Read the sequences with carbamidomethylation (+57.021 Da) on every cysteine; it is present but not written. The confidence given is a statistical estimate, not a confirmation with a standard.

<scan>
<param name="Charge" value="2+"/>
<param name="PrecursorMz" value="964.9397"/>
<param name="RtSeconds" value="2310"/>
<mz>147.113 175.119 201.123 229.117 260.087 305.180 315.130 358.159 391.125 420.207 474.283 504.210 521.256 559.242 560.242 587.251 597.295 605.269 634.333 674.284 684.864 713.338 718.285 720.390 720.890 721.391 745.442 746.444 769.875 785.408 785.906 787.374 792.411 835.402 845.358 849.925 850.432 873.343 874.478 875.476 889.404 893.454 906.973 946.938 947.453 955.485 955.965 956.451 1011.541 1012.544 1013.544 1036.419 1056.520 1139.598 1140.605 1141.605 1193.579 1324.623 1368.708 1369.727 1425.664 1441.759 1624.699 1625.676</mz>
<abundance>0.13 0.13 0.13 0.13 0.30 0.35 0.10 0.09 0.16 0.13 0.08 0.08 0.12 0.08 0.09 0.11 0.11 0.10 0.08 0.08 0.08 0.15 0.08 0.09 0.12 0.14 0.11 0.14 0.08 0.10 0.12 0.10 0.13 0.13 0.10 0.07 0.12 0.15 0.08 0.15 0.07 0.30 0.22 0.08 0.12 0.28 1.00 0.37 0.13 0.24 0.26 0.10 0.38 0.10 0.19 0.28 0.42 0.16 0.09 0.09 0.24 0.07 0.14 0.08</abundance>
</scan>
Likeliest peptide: SGDMLTMHYTGTLTDGTK
How sure: very high
Modified residues: none
Calculated mass: 1927.8656 Da
Explained intensity: 42%
Precursor neutral mass: 1927.865 Da
Order not fixed by the main ion series: S1-D3, G11-T12, G16-T17
Annotation: y1 (147.113) | b3 (260.087) | y3 (305.180) | b4 (391.125) | y4 (420.207) | b5 (504.210) | y5 (521.256) | b10-H2O 2+ (560.242) | b6-H2O (587.251) | y11 2+ (597.295) | b6 (605.269) | y6 (634.333) | y13 2+ (713.338) | b7-H2O (718.285) | y14 2+ (769.875) | y8 (792.411) | y15 2+ (835.402) | a8 (845.358) | b8 (873.343) | y9 (893.454) | b9 (1036.419) | y10 (1056.520) | y11 (1193.579) | y12 (1324.623) | y13 (1425.664) | b15 (1624.699)

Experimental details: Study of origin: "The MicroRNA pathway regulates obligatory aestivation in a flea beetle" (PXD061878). Derived from Psylliodes chrysocephalus. Recorded for this sample: material: whole body, adult females (pool of 4). The digesting enzyme was trypsin. Acquisition: HCD on Q Exactive.